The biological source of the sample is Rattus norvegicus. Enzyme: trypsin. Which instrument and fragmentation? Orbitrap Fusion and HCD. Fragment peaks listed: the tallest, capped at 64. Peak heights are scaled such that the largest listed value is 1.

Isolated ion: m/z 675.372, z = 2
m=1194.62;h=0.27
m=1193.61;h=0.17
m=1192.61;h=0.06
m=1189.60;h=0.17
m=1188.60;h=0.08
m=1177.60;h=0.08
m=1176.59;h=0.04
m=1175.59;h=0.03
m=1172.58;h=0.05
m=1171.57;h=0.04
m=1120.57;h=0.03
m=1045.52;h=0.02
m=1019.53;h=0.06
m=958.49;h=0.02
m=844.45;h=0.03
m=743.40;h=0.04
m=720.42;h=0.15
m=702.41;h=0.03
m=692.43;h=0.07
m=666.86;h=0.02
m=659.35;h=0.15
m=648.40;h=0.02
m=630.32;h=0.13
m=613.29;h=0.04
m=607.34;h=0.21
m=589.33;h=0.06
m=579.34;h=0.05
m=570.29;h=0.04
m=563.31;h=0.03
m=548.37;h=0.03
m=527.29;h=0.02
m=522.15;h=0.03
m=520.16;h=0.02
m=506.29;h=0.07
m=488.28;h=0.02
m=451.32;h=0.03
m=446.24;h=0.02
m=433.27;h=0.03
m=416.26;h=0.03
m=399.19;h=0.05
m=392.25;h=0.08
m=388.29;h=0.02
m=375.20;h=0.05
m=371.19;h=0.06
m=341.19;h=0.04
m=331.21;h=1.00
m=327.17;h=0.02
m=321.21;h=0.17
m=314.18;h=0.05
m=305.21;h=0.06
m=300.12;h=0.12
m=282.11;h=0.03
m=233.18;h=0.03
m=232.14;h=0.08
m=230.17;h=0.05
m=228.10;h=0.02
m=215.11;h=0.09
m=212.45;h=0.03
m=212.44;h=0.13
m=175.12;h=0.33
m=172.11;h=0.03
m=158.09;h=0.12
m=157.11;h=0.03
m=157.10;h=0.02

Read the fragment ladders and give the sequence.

Neutral mass 1348.729 Da (precursor m/z 675.372, 2+).

y ladder as read from the C-terminus, with water plus a proton (19.018) as the base:
y1 175.12: +156.10 = R
y2 232.14: +57.02 = G
y3 331.21: +99.07 = V
y4 446.24: +115.03 = D
y6 630.32: +184.08 = maybe P + S; order not shown
y7 743.40: +113.08 = L/I
y8 844.45: +101.05 = T
y9 958.49: +114.04 = N
What remains between the final y ion and the whole peptide (MH+)? 391.25 = S with the terminal +304.21

Starting from a proton (1.007), the b series reads from the N-terminus:
b1 392.25: +391.24 = S with the terminal +304.21
b2 506.29: +114.04 = N
b3 607.34: +101.05 = T
b4 720.42: +113.08 = L/I
b 1019.53: +299.11 = residues left unassigned
Delta mass, final b ion to full peptide (MH+ minus water): 312.20 = possibly R + R

These singly charged ions give only part of the sequence: [TMTpro]-SNTL{184.08}DVGR. Leu and Ile weigh the same, so both are written L.

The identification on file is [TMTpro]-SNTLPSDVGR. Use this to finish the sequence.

The gap of 184.08 is PS, calculated 184.085.
Peptide mass: 1348.727 Da (calculated).

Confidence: 99%
Annotation: y1 (175.12), y2 (232.14), y3 (331.21), y4 (446.24), y6 (630.32), y7 (743.40), y8 (844.45), y9 (958.49), b1 (392.25), b2 (506.29), b3 (607.34), b4 (720.42), b7 (1019.53), y1-H2O (157.11), y1-NH3 (158.09), y2-NH3 (215.11), y3-NH3 (314.18), y6-NH3 (613.29), b2-H2O (488.28), b3-H2O (589.33), b4-H2O (702.41), a3 (579.34), a4 (692.43), precursor-NH3++ (666.86), internal VG (157.10), internal PSD-H2O (282.11), internal PSD (300.12), internal PSDV (399.19), tag ion (305.21)